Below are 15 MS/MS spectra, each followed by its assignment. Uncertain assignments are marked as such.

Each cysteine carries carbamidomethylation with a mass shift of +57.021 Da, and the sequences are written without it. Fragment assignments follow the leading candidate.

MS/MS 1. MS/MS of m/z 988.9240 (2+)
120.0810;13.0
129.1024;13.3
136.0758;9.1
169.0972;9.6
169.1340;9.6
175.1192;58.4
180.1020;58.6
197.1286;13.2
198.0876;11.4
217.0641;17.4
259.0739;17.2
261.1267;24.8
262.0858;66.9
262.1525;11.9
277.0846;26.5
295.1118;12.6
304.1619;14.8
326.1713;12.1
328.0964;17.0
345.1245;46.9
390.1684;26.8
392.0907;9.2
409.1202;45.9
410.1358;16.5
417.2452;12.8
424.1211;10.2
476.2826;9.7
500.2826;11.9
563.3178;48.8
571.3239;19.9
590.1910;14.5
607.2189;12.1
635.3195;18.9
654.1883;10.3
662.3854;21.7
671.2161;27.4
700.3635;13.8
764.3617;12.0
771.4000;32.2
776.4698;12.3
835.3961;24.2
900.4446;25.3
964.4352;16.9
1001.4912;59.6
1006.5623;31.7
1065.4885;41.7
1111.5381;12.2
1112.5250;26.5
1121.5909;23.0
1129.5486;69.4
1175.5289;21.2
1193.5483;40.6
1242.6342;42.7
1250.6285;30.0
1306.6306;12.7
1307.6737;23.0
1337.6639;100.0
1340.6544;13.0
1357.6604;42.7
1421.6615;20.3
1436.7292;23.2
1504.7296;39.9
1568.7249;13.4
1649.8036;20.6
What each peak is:
- 175.1192: y1
- 304.1619: y2
- 417.2452: y3
- 635.3195: y5
- 764.3617: y6
- 835.3961: y7
- 964.4352: y8
- 1065.4885: y9
- 1193.5483: y10
- 1306.6306: y11
- 1421.6615: y12
- 1568.7249: y13
- 409.1202: b3
- 671.2161: b5
- 500.2826: y4-CH4SO
- 571.3239: y5-CH4SO
- 700.3635: y6-CH4SO
- 771.4000: y7-CH4SO
- 900.4446: y8-CH4SO
- 1001.4912: y9-CH4SO
- 1129.5486: y10-CH4SO
- 1175.5289: y10-H2O
- 1242.6342: y11-CH4SO
- 1357.6604: y12-CH4SO
- 1504.7296: y13-CH4SO
- 392.0907: b3-NH3
- 654.1883: b5-NH3
- 390.1684: int. M[+15.9949]LE
- 120.0810: imm F
Peptide candidates:
#1 MNM[+31.9898]FDIQTEAEAM[+15.9949]LER - 0.80
#2 M[+31.9898]NMFDIQTEAEAM[+15.9949]LER - 0.10
These differ only in where the modification sits.

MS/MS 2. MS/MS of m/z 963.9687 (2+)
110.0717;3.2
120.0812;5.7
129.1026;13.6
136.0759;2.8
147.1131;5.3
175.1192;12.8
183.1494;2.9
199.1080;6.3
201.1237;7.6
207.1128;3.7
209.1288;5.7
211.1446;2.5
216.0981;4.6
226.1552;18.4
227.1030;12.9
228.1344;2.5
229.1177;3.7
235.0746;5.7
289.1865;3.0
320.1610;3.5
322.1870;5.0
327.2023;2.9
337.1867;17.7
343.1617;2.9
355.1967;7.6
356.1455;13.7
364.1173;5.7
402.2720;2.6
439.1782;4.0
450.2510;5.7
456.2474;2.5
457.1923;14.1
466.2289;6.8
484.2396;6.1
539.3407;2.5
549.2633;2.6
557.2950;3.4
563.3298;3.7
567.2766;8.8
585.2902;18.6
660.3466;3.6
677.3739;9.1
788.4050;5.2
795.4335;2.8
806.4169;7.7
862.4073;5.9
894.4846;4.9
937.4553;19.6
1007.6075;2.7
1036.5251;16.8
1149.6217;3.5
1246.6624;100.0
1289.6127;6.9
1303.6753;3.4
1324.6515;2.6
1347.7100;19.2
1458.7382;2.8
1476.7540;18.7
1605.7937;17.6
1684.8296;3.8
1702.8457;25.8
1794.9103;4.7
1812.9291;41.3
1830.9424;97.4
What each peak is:
- 147.1131: y1
- 289.1865: y3
- 402.2720: y4
- 539.3407: y5
- 1007.6075: y10
- 229.1177: b2
- 343.1617: b3
- 129.1026: y1-H2O
- 1794.9103: y17-NH3
- 201.1237: a2
- 110.0717: imm H
Peptide candidates:
#1 DINTCNSN[+0.9840]GLNALHLAAK - 0.50
#2 DINTCN[+0.9840]SNGLNALHLAAK - 0.15
These differ only in where the modification sits.

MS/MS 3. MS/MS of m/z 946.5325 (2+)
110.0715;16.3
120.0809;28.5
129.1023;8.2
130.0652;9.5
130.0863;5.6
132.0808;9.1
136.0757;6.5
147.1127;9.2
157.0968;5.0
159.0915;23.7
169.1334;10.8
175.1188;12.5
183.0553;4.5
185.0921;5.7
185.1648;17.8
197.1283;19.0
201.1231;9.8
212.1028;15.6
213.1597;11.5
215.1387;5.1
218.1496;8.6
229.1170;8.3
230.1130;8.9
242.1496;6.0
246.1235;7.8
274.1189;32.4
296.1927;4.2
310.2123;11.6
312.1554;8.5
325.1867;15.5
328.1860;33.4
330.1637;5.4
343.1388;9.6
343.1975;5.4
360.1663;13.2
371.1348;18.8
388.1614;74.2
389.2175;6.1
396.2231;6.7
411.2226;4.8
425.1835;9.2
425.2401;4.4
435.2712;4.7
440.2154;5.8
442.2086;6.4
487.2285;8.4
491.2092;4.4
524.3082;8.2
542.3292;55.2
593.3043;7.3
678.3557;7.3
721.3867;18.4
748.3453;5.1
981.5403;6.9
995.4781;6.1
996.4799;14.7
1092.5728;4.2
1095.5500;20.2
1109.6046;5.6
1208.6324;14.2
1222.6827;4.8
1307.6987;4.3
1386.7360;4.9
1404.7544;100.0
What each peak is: no ion series assigned
Peptide candidates: not identified

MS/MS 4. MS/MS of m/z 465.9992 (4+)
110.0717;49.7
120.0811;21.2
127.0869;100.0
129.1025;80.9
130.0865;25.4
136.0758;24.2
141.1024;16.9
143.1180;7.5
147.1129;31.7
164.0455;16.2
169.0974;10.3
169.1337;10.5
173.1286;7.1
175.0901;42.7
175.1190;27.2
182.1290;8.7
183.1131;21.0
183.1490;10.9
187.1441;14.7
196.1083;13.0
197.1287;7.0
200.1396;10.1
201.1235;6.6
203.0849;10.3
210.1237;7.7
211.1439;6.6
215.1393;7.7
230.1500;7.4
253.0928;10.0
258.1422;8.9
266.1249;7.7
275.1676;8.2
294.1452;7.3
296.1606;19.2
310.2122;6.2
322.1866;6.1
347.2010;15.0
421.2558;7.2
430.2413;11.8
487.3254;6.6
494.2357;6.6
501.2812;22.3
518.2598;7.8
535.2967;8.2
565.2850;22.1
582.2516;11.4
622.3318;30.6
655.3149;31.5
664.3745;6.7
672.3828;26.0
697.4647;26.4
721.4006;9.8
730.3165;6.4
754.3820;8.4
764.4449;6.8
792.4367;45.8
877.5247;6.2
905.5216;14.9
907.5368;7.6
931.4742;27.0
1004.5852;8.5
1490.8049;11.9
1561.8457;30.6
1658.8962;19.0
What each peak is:
- 147.1129: y1
- 518.2598: y4
- 655.3149: y5
- 754.3820: y6
- 1490.8049: y12
- 1561.8457: y13
- 1658.8962: y14
- 203.0849: b2
- 129.1025: y1-H2O
- 130.0865: y1-NH3
- 175.0901: a2
- 664.3745: int. PALRPE
- 110.0717: imm H
Peptide candidates:
#1 AMPALRPEQIVHQQDK - 0.90
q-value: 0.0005; Cleavage: one end was not made by the enzyme

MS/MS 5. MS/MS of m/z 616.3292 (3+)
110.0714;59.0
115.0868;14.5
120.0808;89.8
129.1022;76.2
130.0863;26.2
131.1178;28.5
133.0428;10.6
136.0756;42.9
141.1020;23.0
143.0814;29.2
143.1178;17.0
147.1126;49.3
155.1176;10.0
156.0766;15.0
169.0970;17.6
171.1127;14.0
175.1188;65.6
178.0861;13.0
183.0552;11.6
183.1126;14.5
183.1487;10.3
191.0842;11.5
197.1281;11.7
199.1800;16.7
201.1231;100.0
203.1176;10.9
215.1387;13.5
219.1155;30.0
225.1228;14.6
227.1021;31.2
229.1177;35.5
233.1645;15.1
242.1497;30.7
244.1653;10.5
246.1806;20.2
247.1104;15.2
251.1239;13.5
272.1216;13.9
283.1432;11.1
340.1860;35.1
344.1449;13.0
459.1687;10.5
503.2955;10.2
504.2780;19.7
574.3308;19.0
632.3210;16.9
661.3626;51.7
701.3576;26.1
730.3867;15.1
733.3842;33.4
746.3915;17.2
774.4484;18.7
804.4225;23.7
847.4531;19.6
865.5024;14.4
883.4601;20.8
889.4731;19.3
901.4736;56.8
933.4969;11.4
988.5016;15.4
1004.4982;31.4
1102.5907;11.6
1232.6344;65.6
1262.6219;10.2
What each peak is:
- 175.1188: y1
- 504.2780: y4
- 733.3842: y6
- 804.4225: y7
- 901.4736: y8
- 988.5016: y9
- 746.3915: b6
- 883.4601: y8-H2O
- 251.1239: a2
- 340.1860: int. PEI
- 120.0808: imm F
Peptide candidates:
#1 FMKPEILSPATQTLDR - 0.90
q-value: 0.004; Cleavage: one end was not made by the enzyme

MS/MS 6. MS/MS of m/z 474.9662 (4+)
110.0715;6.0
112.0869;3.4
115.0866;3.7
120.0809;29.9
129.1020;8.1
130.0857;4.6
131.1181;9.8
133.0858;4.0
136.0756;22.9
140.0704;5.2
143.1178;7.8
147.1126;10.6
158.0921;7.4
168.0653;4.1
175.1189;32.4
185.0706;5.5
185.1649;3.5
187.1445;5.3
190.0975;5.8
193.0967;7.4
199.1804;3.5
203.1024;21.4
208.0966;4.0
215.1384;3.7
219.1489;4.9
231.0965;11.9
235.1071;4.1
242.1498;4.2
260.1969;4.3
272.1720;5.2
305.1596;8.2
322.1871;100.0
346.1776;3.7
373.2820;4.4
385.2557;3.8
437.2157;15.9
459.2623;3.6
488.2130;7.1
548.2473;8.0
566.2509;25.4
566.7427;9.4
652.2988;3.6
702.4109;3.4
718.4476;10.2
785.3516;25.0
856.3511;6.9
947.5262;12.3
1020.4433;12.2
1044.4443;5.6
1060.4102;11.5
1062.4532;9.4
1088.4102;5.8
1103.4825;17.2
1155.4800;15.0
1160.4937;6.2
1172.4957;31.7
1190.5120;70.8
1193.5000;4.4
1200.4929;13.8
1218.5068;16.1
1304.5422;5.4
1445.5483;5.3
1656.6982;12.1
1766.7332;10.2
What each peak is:
- 175.1189: y1
- 322.1871: y2
- 437.2157: y3
- 566.2509: y4
- 242.1498: b2
- 856.3511: b7
- 1218.5068: b10
- 158.0921: y1-NH3
- 305.1596: y2-NH3
- 548.2473: y4-H2O
- 1766.7332: y14-NH3
- 1200.4929: b10-H2O
- 1190.5120: a10
- 112.0869: imm R-NH3
- 120.0809: imm F
- 136.0756: imm Y
Peptide candidates:
#1 LQGYLENFQSIEDFR and a calcium ion in place of two protons (+37.947 Da), position not fixed by the fragments - 0.90

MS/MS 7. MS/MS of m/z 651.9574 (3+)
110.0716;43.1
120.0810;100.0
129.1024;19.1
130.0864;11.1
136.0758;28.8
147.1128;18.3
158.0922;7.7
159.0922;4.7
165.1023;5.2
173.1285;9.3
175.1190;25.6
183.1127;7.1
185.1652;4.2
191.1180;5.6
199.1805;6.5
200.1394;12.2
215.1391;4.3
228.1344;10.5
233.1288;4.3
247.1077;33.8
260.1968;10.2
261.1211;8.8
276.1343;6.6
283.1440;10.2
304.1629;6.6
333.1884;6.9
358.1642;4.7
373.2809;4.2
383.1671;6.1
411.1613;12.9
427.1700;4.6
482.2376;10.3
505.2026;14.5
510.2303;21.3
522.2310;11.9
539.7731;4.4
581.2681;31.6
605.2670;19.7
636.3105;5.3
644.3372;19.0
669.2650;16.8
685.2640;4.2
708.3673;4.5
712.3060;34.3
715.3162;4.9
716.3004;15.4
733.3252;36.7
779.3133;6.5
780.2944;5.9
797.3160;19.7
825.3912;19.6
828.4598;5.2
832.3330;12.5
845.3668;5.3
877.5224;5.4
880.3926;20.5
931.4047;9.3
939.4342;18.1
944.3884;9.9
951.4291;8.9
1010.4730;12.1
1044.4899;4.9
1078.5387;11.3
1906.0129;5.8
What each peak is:
- 175.1190: y1
- 304.1629: y2
- 522.2310: y3
- 669.2650: y4
- 797.3160: y5
- 944.3884: y6
- 411.1613: b4
- 510.2303: b5
- 581.2681: b6
- 712.3060: b7
- 825.3912: b8
- 939.4342: b9
- 1010.4730: b10
- 158.0922: y1-NH3
- 505.2026: y3-NH3
- 605.2670: y4-CH4SO
- 733.3252: y5-CH4SO
- 779.3133: y5-H2O
- 780.2944: y5-NH3
- 880.3926: y6-CH4SO
- 951.4291: y7-CH4SO
- 383.1671: a4
- 482.2376: a5
- 200.1394: int. LN-CO
- 228.1344: int. LN
- 276.1343: int. FQ
- 110.0716: imm H
- 120.0810: imm F
- 159.0922: imm W
Peptide candidates:
#1 ASDHVAMLNAFQM[+15.9949]W[+31.9898]ER - 0.90
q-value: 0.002

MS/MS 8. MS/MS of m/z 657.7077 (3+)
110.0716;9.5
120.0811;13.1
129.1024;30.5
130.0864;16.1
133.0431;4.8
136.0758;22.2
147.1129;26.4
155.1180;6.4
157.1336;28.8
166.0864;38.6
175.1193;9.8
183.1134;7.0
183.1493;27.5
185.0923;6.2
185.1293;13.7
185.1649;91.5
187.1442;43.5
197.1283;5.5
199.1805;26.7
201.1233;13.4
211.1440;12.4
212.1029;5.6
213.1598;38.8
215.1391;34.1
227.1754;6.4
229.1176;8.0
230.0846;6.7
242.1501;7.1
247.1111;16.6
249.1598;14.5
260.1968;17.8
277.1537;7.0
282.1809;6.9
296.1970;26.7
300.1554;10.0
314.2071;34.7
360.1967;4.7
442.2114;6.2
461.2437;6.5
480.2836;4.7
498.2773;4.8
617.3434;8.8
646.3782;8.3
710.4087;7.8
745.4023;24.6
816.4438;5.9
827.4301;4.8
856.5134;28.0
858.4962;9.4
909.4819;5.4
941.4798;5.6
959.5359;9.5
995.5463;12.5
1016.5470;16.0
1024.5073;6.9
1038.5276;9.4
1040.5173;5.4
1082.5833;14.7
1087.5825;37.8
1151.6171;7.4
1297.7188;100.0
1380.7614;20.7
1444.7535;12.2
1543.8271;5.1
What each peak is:
- 147.1129: y1
- 260.1968: y2
- 646.3782: y5
- 856.5134: y7
- 1016.5470: y8
- 1087.5825: y9
- 1297.7188: y11
- 1444.7535: y12
- 1543.8271: y13
- 213.1598: b2
- 314.2071: b3
- 129.1024: y1-H2O
- 130.0864: y1-NH3
- 1380.7614: y12-CH4SO
- 296.1970: b3-H2O
- 185.1649: a2
- 157.1336: int. IA-CO
- 183.1134: int. VT-H2O
- 183.1493: int. PI-CO
- 185.1293: int. IA
- 187.1442: int. TI-CO
- 197.1283: int. TI-H2O
- 201.1233: int. VT
- 211.1440: int. PI
- 215.1391: int. TI
- 247.1111: int. VM[+15.9949]
- 282.1809: int. PIA
- 360.1967: int. IVM[+15.9949]
- 442.2114: int. PIAC
- 461.2437: int. TIVM[+15.9949]
- 710.4087: int. PIKEEI
- 133.0431: imm C(cam)
Peptide candidates:
#1 LVTIVM[+15.9949]PIACPIKEEIK picked at isotope +1 - 0.99
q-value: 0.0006

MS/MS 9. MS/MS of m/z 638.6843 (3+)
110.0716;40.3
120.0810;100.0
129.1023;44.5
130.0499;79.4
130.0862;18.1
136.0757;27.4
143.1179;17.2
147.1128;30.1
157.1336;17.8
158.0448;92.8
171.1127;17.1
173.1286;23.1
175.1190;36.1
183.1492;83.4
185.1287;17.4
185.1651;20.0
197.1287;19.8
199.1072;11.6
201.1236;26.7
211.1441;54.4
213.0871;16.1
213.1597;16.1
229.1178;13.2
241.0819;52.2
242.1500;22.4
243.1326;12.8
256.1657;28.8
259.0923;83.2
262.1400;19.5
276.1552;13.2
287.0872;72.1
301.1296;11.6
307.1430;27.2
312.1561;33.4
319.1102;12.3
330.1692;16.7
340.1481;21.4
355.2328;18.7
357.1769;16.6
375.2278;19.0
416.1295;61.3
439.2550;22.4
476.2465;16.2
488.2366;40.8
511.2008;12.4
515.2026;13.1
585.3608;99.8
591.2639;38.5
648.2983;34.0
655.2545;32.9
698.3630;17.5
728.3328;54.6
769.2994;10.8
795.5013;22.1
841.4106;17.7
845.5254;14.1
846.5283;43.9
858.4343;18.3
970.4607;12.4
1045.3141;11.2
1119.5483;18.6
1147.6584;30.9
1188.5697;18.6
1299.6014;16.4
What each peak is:
- 147.1128: y1
- 262.1400: y2
- 375.2278: y3
- 585.3608: y5
- 795.5013: y7
- 648.2983: b5
- 858.4343: b7
- 1119.5483: b9
- 129.1023: y1-H2O
- 130.0862: y1-NH3
- 728.3328: b6-NH3
- 841.4106: b7-NH3
- 439.2550: int. PLLD
- 120.0810: imm F
- 136.0757: imm Y
Peptide candidates:
#1 KYP[+15.9949]DQPLFNPIPLLDK - 0.35

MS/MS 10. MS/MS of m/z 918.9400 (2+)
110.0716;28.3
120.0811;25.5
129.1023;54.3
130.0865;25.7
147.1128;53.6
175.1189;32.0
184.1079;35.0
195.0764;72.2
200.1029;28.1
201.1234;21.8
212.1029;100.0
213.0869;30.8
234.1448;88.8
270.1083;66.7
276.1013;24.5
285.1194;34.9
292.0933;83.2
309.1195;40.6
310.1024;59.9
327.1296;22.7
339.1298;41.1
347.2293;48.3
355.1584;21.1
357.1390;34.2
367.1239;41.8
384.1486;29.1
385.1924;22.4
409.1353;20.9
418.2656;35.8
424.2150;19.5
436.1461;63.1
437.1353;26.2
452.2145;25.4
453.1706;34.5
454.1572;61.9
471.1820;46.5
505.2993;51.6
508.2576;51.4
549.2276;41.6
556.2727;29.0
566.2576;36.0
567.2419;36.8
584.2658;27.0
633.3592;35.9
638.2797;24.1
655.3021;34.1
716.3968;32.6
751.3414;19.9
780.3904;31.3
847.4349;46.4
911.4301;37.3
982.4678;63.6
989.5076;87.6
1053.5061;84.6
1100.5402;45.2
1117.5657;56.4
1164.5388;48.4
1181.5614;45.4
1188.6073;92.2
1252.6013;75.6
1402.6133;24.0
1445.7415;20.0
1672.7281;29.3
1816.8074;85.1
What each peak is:
- 147.1128: y1
- 234.1448: y2
- 347.2293: y3
- 418.2656: y4
- 505.2993: y5
- 633.3592: y6
- 780.3904: y7
- 911.4301: y8
- 982.4678: y9
- 1053.5061: y10
- 1181.5614: y11
- 1252.6013: y12
- 212.1029: b2
- 327.1296: b3
- 384.1486: b4
- 471.1820: b5
- 584.2658: b6
- 655.3021: b7
- 129.1023: y1-H2O
- 130.0865: y1-NH3
- 716.3968: y7-CH4SO
- 847.4349: y8-CH4SO
- 989.5076: y10-CH4SO
- 1117.5657: y11-CH4SO
- 1164.5388: y11-NH3
- 1188.6073: y12-CH4SO
- 1445.7415: y15-CH4SO
- 195.0764: b2-NH3
- 309.1195: b3-H2O
- 310.1024: b3-NH3
- 367.1239: b4-NH3
- 453.1706: b5-H2O
- 454.1572: b5-NH3
- 566.2576: b6-H2O
- 567.2419: b6-NH3
- 638.2797: b7-NH3
- 1672.7281: b17-NH3
- 184.1079: a2
- 556.2727: a6
- 200.1029: int. AQ
- 201.1234: int. SL
- 213.0869: int. PD
- 270.1083: int. PDG
- 276.1013: int. M[+15.9949]Q
- 357.1390: int. PDGS
Peptide candidates:
#1 NPDGSLAQAAMM[+15.9949]QSALSK picked at isotope +1 - 0.98
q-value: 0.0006

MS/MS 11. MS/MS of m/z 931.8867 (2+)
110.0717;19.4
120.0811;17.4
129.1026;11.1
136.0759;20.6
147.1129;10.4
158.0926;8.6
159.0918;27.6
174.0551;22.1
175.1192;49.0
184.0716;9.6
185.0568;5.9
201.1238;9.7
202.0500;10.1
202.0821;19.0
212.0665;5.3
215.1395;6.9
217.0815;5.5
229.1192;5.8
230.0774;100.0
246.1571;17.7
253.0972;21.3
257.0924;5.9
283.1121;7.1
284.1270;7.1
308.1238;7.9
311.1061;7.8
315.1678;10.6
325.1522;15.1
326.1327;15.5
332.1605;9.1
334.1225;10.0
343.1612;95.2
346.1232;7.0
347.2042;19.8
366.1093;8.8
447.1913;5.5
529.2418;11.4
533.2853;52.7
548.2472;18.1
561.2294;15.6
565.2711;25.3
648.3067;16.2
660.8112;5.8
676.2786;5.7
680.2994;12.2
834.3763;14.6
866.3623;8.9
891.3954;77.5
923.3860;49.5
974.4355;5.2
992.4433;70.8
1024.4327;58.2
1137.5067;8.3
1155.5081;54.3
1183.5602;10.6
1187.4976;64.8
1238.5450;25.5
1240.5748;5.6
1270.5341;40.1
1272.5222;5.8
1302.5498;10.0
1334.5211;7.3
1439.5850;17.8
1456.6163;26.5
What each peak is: no ion series assigned
Peptide candidates: unassigned

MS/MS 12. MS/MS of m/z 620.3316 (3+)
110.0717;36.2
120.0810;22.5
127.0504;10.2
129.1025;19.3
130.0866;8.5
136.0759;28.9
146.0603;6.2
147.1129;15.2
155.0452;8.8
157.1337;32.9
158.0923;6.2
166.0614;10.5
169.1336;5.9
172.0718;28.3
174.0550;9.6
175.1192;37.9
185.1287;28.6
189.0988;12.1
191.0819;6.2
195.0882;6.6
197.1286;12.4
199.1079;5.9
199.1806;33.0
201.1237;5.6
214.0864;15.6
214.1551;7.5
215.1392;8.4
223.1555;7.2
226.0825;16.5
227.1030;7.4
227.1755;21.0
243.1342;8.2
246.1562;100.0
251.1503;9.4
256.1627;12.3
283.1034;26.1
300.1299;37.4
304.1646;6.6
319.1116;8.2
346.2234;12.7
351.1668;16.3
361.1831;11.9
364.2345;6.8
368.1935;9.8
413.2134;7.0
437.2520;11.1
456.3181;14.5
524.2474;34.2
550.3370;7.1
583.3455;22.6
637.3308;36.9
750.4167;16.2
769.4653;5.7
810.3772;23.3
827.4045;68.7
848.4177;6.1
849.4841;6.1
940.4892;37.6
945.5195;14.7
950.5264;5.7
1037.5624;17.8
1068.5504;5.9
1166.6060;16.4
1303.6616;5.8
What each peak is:
- 175.1192: y1
- 437.2520: y3
- 550.3370: y4
- 750.4167: y6
- 849.4841: y7
- 950.5264: y8
- 1037.5624: y9
- 1166.6060: y10
- 1303.6616: y11
- 185.1287: b2
- 256.1627: b3
- 158.0923: y1-NH3
- 157.1337: a2
- 110.0717: imm H
- 136.0759: imm Y
Peptide candidates:
#1 LAALEGHESTVEALYVR picked at isotope +1 - 0.99
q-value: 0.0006; Protein's organism: Spodoptera frugiperda

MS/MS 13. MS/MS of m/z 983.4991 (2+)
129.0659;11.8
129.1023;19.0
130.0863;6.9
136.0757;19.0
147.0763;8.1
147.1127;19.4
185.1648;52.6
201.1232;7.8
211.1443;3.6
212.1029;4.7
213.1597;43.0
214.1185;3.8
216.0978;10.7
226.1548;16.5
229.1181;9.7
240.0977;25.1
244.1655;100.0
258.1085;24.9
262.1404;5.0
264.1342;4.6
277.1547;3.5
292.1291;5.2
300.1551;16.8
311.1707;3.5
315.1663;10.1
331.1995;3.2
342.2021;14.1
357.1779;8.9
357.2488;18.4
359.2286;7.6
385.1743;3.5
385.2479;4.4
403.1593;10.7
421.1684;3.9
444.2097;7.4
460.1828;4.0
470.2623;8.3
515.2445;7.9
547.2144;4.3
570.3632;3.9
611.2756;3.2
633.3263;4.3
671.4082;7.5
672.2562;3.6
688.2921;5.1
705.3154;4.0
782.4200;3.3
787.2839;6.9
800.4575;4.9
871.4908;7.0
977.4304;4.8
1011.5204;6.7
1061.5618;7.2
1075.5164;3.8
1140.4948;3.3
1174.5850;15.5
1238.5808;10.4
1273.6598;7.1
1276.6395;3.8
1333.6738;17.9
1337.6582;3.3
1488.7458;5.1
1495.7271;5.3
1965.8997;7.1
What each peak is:
- 147.1127: y1
- 244.1655: y2
- 357.2488: y3
- 570.3632: y5
- 671.4082: y6
- 800.4575: y7
- 871.4908: y8
- 1061.5618: y9
- 1333.6738: y12
- 213.1597: b2
- 342.2021: b3
- 470.2623: b4
- 633.3263: b5
- 129.1023: y1-H2O
- 130.0863: y1-NH3
- 226.1548: y2-H2O
- 185.1648: a2
- 201.1232: int. VE-CO
- 211.1443: int. IP
- 214.1185: int. NV
- 216.0978: int. SQ
- 229.1181: int. VE
- 240.0977: int. EQ-H2O
- 258.1085: int. EQ
- 264.1342: int. QY-CO
- 292.1291: int. QY
- 315.1663: int. TNV
- 357.1779: int. VEQ
- 403.1593: int. EQY-H2O
- 421.1684: int. EQY
- 444.2097: int. ETNV
- 136.0757: imm Y
Peptide candidates:
#1 LVEQYGSQW[+3.9949]AETNVIPK - 0.90
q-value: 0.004

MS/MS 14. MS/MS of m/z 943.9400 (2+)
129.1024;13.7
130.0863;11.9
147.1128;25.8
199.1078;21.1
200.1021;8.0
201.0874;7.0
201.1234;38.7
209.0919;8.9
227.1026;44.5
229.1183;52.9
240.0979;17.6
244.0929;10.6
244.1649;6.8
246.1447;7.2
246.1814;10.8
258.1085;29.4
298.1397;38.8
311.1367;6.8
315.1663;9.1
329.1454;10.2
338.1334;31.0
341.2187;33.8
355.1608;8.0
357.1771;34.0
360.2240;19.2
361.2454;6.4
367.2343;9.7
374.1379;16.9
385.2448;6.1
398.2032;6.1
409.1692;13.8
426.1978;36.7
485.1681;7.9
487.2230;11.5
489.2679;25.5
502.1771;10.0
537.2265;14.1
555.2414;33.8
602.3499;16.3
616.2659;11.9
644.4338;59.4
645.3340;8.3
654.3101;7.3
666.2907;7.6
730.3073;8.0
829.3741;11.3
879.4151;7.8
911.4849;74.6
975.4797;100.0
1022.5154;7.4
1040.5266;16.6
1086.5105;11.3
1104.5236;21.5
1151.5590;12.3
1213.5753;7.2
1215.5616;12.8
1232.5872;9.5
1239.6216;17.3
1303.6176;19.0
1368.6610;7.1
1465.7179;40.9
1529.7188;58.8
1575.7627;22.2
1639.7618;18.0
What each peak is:
- 147.1128: y1
- 246.1814: y2
- 360.2240: y3
- 489.2679: y4
- 602.3499: y5
- 975.4797: y8
- 1104.5236: y9
- 1232.5872: y10
- 1303.6176: y11
- 1529.7188: y13
- 229.1183: b2
- 357.1771: b3
- 654.3101: b6
- 129.1024: y1-H2O
- 130.0863: y1-NH3
- 911.4849: y8-CH4SO
- 1040.5266: y9-CH4SO
- 1086.5105: y9-H2O
- 1215.5616: y10-NH3
- 1239.6216: y11-CH4SO
- 1368.6610: y12-CH4SO
- 1465.7179: y13-CH4SO
- 1639.7618: y14-H2O
- 201.1234: a2
- 298.1397: int. PEA
- 311.1367: int. EAQ-H2O
- 329.1454: int. EAQ
- 355.1608: int. EQP
- 374.1379: int. EPM[+15.9949]
- 426.1978: int. QPEA
- 487.2230: int. PM[+15.9949]EI
- 555.2414: int. PEAQE
- 616.2659: int. PM[+15.9949]EIE
- 730.3073: int. PM[+15.9949]EIEN
Peptide candidates:
#1 VEQPEAQEPM[+15.9949]EIENVK picked at isotope +1 - 0.85
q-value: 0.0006

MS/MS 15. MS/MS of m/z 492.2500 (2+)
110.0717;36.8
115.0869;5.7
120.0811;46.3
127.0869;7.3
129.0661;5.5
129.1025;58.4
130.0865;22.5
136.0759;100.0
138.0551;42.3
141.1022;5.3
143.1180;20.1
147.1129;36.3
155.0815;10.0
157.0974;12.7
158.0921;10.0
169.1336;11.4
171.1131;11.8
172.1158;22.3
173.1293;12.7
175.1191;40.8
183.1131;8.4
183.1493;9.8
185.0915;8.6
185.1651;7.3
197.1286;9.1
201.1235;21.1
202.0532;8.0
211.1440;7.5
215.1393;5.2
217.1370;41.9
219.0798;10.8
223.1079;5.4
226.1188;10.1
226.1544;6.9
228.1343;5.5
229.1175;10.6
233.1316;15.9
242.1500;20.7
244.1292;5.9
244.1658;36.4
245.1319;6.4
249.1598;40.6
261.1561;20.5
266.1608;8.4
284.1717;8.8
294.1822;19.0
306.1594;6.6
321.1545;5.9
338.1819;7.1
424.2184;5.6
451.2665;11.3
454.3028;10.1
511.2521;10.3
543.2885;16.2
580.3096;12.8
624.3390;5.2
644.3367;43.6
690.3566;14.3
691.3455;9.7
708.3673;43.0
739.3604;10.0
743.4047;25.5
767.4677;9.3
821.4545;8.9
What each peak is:
- 147.1129: y1
- 261.1561: y2
- 424.2184: y3
- 511.2521: y4
- 624.3390: y5
- 739.3604: y6
- 245.1319: b2
- 129.1025: y1-H2O
- 130.0865: y1-NH3
- 244.1292: y2-NH3
- 217.1370: a2
- 136.0759: imm Y
Peptide candidates:
#1 MLDISYNK - 0.90
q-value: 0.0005; Protein's organism: Spodoptera frugiperda

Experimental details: Species in the dataset: Spodoptera frugiperda and Trichoplusia ni. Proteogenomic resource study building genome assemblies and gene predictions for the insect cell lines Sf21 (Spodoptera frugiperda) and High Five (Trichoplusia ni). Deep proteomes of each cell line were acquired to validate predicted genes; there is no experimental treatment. The proteins were cleaved with trypsin. Where isotope peaks gave a fragment's charge, it was converted to its singly charged m/z.